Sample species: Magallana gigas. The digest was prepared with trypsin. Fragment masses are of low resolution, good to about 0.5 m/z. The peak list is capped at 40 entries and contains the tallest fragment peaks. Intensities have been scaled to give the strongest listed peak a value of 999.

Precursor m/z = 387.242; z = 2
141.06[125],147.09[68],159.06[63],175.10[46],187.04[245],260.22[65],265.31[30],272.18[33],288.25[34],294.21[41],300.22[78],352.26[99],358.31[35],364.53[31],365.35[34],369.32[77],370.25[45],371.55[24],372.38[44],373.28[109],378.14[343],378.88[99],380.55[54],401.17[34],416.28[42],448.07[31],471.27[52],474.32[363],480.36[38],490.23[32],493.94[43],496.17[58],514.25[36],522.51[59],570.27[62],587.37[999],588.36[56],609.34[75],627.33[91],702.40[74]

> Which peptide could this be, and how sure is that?
ADITILK, 98%

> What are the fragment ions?
y1	147.09
a2	159.06
b2	187.04
y2	260.22
a3	272.18
y5++	294.21
b3	300.22
y3	373.28
parent-H2O++	378.14
b4	401.17
y4	474.32
b5-H2O	496.17
b5	514.25
y5	587.37
y5 M+1	588.36
b6-H2O	609.34
b6	627.33
y6	702.40

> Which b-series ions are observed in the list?
b2, b3, b4, b5 and b6.

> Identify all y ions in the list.
y1, y2, y3, y4, y5 and y6.